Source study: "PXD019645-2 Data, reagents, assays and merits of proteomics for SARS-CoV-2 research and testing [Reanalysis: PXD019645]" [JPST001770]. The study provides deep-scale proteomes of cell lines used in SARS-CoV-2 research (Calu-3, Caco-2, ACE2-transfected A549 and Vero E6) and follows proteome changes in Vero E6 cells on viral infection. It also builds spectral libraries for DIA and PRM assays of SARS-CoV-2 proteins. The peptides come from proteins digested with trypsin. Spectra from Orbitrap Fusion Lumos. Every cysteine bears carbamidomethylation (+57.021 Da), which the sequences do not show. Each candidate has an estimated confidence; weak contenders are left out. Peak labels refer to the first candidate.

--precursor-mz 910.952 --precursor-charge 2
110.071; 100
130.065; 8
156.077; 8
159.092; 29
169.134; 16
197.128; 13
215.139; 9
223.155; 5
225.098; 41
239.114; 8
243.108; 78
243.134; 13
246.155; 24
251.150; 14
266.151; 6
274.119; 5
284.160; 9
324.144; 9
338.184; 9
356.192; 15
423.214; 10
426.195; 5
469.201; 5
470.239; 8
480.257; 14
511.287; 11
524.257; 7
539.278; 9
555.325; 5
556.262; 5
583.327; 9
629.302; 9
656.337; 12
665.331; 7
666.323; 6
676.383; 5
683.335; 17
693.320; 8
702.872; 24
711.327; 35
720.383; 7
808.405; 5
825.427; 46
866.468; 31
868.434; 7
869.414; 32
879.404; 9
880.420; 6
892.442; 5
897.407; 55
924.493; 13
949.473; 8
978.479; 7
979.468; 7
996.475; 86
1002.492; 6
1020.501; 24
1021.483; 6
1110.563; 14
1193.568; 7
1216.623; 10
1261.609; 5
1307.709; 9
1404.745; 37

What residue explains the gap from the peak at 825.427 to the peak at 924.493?
The spacing comes out at 99.066. That corresponds to valine (V), residue mass 99.068.

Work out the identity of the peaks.
y2 243.11, y3 356.19, y5 629.30, y7 825.43, y8 924.49, y9 1110.56, b2 243.13, b6 711.33, b7 897.41, b8 996.48, y2-H2O 225.10, y3-H2O 338.18, y4-H2O 524.26, b5-H2O 556.26, b6-H2O 693.32, b7-H2O 879.40, b11-H2O 1261.61, a2 215.14, a6 683.34, a7 869.41, int(VP-CO) 169.13, int(VP) 197.13, int(LH-CO) 223.16, int(TH) 239.11, int(LH) 251.15, int(PVS-H2O) 266.15, int(SW) 274.12, int(PVS) 284.16, int(HW) 324.14, int(HWV) 423.21, int(TETH) 469.20, int(PVSW) 470.24, int(PVSWL) 583.33, int(PVSWLH) 720.38, imm. H 110.07, imm. W 159.09

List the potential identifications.
LETETHWVPVSWLHS
Certainty: almost certain

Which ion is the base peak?
The ion observed at m/z 110.071 is imm. H. It represents the immonium ion of histidine.

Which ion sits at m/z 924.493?
At m/z 924.493 the ion is y8, which denotes the last 8 residues (VPVSWLHS), charge 1+.

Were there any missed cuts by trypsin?
No site was missed.